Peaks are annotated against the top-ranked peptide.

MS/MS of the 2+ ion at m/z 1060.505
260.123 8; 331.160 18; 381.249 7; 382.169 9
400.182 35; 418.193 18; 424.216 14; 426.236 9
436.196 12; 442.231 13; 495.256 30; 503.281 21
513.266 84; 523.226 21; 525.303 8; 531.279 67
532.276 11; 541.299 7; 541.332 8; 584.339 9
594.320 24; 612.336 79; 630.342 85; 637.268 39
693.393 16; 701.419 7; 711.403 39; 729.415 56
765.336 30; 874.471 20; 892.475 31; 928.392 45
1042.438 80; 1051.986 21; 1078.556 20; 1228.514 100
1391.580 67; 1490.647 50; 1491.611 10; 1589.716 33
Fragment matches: 260.123: b3 | 331.160: b4 | 400.182: b5-H2O | 418.193: b5 | 436.196: y3 | 503.281: a6 | 513.266: b6-H2O | 523.226: y4 | 531.279: b6 | 612.336: b7-H2O | 630.342: b7 | 637.268: y5 | 701.419: a8 | 711.403: b8-H2O | 729.415: b8 | 765.336: y6 | 874.471: b9-H2O | 892.475: b9 | 928.392: y7 | 1042.438: y8 | 1051.986: prec-NH3^2+ | 1078.556: b10 | 1228.514: y9 | 1391.580: y10 | 1490.647: y11 | 1589.716: y12
Call: STAASIVVYWNYQNSTC[Carbamidomethyl]R
Probability correct: 99%
Formula: C92H138N26O30S
Theoretical neutral mass: 2118.9793 Da
Matched intensity: 86%
Taxon: Achromobacter lyticus
Observed mass: 2118.995 Da
Stretches of unproven order: S1-A3, T16-R18

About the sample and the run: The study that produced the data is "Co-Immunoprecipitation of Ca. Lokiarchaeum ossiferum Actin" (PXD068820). The sample analysed here came from Candidatus Lokiarchaeum ossiferum. Conditions of this sample: material: formaldehyde-crosslinked cell lysate; treatment: anti-Lokiactin antibody pull-down; extract: immunoprecipitation, on-bead digest. Proteolytic enzyme: trypsin. Tandem mass spectra were obtained on timsTOF HT.